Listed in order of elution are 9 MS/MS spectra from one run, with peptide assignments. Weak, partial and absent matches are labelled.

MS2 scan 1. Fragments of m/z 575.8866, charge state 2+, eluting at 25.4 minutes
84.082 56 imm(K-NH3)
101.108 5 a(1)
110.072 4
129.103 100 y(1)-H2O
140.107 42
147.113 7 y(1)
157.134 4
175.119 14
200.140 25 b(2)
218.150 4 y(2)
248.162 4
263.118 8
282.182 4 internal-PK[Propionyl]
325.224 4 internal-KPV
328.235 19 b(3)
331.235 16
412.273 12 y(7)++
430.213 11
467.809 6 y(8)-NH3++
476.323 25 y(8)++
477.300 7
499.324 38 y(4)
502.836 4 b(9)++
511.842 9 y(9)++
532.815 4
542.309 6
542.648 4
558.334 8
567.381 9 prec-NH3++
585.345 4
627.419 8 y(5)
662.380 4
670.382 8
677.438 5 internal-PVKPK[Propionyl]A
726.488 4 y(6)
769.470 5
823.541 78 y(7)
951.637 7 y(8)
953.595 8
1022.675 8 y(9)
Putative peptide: KAKPVKPK[Propionyl]AK (confidence 90%)
Share of listed intensity explained: 73%
Residues whose order the peaks leave open: P7-K8

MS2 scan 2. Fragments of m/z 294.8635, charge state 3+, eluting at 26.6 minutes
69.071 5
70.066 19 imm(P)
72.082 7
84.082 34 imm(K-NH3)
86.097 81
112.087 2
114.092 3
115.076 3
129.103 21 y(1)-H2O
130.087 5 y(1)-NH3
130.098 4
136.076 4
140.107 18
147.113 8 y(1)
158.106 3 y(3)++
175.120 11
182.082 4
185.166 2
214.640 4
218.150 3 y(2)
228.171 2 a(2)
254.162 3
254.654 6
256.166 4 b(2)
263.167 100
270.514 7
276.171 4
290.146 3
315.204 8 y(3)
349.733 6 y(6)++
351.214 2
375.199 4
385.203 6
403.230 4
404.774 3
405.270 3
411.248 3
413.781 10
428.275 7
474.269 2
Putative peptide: K[Propionyl]AKK[Propionyl]PAK (confidence 25%); or K[Propionyl]AK[Propionyl]KPAK (confidence 15%)
Same sequence; the site is what is uncertain.

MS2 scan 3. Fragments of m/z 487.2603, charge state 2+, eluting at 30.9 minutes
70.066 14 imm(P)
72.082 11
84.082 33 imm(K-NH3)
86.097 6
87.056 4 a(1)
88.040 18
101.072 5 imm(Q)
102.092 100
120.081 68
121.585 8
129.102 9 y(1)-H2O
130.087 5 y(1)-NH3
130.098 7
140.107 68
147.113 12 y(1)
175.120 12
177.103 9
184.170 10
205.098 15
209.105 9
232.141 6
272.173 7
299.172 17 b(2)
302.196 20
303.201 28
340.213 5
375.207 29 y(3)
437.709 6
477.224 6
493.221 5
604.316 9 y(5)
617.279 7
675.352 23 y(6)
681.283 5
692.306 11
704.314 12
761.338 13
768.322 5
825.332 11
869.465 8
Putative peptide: NK[Propionyl]ATQPMK (confidence 90%)
Share of listed intensity explained: 24%
Residues whose order the peaks leave open: N1-K2, T4-Q5, P6-M7

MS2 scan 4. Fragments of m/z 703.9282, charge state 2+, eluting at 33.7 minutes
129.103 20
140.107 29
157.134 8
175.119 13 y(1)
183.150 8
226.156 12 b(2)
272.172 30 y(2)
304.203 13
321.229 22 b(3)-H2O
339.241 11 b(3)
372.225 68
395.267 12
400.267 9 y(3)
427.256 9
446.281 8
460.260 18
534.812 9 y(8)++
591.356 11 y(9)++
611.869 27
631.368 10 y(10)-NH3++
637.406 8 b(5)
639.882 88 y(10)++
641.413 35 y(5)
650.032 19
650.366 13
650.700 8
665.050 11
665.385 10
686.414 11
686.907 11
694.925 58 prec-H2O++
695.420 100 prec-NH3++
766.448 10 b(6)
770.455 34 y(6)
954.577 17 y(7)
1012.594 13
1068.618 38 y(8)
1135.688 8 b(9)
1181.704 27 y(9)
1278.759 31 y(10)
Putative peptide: KPLNK[Propionyl]EGK[Propionyl]KPR (confidence 80%); or KPLNK[Propionyl]EGKK[Propionyl]PR (confidence 10%)
Same sequence; the site is what is uncertain.

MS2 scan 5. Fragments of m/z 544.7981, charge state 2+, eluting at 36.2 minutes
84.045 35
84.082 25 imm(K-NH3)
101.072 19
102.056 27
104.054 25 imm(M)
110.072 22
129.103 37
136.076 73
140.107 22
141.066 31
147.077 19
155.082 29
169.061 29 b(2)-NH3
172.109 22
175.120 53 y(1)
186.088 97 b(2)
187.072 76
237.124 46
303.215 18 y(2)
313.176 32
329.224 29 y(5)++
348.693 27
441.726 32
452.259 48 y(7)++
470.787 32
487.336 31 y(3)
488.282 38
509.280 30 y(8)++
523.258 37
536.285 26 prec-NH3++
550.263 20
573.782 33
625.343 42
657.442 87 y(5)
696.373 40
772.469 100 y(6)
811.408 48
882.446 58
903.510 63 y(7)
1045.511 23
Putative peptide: ANMDGLK[Propionyl]KR (confidence 85%)
Share of listed intensity explained: 42%
Residues whose order the peaks leave open: G5-L6

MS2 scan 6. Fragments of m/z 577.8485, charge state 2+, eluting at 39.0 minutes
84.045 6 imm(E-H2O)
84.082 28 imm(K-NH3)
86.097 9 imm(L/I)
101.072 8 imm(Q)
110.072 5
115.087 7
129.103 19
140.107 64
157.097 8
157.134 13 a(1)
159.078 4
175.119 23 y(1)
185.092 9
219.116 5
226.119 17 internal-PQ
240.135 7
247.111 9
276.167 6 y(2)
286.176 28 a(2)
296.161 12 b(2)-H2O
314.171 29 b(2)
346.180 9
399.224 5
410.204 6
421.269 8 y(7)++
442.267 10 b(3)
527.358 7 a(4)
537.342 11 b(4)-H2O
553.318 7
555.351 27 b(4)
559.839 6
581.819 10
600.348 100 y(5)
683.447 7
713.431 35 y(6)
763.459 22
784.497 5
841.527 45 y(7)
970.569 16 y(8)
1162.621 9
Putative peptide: K[Propionyl]EKLPQVTR (confidence 75%); or [Propionyl]-KEKLPQVTR (confidence 10%)
Same sequence; the site is what is uncertain.

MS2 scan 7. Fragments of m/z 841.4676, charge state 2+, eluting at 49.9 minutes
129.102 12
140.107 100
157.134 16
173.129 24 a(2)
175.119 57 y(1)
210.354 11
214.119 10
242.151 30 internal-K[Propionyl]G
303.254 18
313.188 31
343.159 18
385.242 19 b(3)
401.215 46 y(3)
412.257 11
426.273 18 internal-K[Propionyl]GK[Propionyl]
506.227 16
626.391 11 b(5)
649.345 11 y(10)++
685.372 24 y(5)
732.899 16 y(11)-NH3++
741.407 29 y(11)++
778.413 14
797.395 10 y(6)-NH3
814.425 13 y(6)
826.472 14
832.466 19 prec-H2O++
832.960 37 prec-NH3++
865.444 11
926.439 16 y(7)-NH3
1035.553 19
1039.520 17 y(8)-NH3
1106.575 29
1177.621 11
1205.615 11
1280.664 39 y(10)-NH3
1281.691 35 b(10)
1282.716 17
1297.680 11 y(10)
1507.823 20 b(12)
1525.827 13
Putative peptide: SIK[Propionyl]GK[Propionyl]LEEQRPER (confidence 90%)
Share of listed intensity explained: 57%
Residues whose order the peaks leave open: S1-I2, G4-K5, L6-E7, Q9-R10, P11-E12

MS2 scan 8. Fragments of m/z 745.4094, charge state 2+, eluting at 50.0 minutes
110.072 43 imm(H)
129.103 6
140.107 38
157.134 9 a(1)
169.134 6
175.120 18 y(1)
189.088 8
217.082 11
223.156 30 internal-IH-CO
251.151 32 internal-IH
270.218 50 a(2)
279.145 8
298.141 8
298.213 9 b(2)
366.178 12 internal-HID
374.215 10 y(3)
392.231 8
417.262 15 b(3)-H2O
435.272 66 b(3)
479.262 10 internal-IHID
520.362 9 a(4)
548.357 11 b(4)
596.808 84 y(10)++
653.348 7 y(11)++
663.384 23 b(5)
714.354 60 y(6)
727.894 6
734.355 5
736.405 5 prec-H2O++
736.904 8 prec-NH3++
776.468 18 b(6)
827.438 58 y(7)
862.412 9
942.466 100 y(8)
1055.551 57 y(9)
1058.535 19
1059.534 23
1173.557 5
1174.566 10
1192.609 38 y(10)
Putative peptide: K[Propionyl]IHIDLPNEQAR (confidence 90%)
Share of listed intensity explained: 82%
Residues whose order the peaks leave open: P7-E9, Q10-A11

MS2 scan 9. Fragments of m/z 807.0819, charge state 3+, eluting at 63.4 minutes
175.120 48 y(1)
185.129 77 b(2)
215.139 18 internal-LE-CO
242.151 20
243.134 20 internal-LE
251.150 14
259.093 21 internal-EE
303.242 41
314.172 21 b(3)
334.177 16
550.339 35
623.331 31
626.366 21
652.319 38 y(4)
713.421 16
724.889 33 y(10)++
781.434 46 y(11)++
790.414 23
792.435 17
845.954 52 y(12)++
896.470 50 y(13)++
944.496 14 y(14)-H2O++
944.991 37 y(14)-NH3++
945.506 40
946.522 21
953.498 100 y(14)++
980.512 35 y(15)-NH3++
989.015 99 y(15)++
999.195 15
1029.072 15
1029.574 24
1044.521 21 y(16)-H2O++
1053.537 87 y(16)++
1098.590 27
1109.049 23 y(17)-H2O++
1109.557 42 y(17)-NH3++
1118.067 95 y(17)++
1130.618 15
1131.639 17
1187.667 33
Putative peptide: ALEEANTELEVK[Propionyl]IRDWYQR (confidence 70%)

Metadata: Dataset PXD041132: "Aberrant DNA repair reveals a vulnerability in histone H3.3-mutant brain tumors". Source species: Homo sapiens. The study asks how pediatric glioma histone H3.3 mutations (K27M, G34R, G34V) affect histone modifications alongside aberrant DNA repair. U2OS cells expressing SNAP-tagged wild-type or mutant H3.3 were extracted, and histone bands were profiled for post-translational modifications by label-free LC-MS/MS, with solvent blanks included. Conditions of this sample: strain: U2OS; material: cells (histone gel bands from total extract). Protease for the digest: trypsin. Acquisition details: instrument Q Exactive HF, fragmentation HCD.